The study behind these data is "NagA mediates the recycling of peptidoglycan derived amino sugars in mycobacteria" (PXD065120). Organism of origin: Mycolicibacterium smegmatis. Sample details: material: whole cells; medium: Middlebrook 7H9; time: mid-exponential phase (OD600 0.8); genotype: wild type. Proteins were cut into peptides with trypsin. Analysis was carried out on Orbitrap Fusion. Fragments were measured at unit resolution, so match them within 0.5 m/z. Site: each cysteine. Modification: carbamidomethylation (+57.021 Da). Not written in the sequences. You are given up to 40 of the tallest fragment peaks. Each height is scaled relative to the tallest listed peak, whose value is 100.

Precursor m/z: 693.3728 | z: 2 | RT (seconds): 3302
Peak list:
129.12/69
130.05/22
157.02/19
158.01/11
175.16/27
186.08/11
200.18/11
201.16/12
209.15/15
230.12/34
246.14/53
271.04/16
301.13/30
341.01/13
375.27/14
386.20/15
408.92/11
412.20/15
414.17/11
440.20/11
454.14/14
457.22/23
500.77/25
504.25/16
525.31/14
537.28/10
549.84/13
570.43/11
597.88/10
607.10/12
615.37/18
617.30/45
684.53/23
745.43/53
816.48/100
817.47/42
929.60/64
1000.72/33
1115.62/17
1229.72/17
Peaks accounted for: y1 +R at 175.16, y2 +A at 246.14, y3 +E at 375.27, y4 +E at 504.25, y5 +L at 617.30, y6 +K at 745.43, y7 +A at 816.48, y7++ at 408.92, y8 +I at 929.60, y9 +A at 1000.72, y9++ at 500.77, y10 +D at 1115.62, y11 +N at 1229.72, y11++ at 615.37, b2 +GV at 157.02, b3 +N at 271.04, b4 +D at 386.20, b5 +A at 457.22, b6 +I at 570.43, b5-NH3 at 440.20, a2 at 129.12, precursor-H2O++ at 684.53, y7 iso1 at 817.47
Candidate sequences:
- GVNDAIAKLEEAR (99%)
Mods: none
Formula: C58H100N18O21
Precursor error: +0.0 ppm
Intensity explained: 74%